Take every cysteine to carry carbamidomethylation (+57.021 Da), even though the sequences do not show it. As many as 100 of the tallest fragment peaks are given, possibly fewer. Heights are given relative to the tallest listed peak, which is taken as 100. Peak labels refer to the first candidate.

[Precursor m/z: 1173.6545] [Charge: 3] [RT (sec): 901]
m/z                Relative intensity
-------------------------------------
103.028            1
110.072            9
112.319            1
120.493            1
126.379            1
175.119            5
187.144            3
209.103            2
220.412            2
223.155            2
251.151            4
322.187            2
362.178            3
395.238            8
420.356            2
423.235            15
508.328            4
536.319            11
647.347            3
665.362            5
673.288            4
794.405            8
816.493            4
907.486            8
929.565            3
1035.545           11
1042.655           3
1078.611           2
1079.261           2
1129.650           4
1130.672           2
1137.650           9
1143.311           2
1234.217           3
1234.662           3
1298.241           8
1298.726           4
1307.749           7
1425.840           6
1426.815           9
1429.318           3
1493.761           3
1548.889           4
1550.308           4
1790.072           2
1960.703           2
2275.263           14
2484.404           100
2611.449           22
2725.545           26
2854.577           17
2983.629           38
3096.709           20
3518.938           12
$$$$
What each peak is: 175.119 -> y1 +R, 816.493 -> y8, 1042.655 -> y10 +LL, 1425.840 -> y14, 2484.404 -> y23, 2725.545 -> y25 +LQ, 2854.577 -> y26 +E, 2983.629 -> y27 +E, 3096.709 -> y28 +L, 423.235 -> b4, 536.319 -> b5 +L, 665.362 -> b6 +E, 794.405 -> b7 +E, 907.486 -> b8 +L, 1035.545 -> b9 +Q, 647.347 -> b6-H2O, 187.144 -> a2, 395.238 -> a4, 3518.938 -> parent, 209.103 -> int(AH), 223.155 -> int(HL-CO), 251.151 -> int(HL), 322.187 -> int(LAH), 110.072 -> immonium H
Best match: TLAHLEELQPLPQRPSPWPQASLLGATVTVLR [0.90]
Modifications: none
Theoretical neutral mass: 3517.9409 Da
Matched intensity: 71%
Bond coverage: 10 of 31
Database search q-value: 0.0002
Precursor neutral mass: 3517.942 Da
Order taken from the database: T1-H4, P10-W18, P19-S22, G25-L31

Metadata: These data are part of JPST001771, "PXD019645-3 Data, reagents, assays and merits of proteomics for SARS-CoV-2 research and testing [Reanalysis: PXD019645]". Sample details: material: cells. Cleaved with trypsin. MS/MS acquired on Orbitrap Fusion Lumos.